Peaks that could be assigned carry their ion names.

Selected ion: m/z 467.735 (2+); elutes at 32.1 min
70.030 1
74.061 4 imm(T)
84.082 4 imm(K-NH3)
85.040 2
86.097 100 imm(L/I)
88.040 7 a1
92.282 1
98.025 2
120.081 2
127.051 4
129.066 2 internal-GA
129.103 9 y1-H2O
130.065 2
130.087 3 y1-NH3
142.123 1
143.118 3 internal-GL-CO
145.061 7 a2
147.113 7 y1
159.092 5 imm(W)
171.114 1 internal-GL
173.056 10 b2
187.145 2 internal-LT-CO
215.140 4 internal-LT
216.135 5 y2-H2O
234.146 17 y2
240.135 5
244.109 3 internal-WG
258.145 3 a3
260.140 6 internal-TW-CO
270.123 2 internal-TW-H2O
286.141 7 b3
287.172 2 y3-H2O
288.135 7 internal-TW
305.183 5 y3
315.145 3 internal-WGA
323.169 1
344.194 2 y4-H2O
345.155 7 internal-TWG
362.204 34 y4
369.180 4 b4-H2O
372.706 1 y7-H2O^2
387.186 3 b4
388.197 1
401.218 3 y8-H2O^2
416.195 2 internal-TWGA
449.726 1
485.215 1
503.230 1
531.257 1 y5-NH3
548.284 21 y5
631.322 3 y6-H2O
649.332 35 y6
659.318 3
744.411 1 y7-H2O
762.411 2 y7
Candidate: DGLTWGASK
Est. probability: 0.99
Formula: C41H63N11O14 | Calculated mass: 933.4556 Da | Share of listed intensity explained: 92% | Bonds covered: 7 of 8 | From protein: Elongation factor 1-beta (FUG_LOCUS257877, A0A2H3FTD3) | Protein positions: 177-185 | Organism: Gibberella zeae | Neutral mass: 933.455 Da

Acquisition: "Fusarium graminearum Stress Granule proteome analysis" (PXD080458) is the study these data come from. Sample source (organism): Fusarium graminearum. Conditions of this sample: extract: stress granule-enriched fraction. enzyme=trypsin. The spectra were recorded on Q Exactive.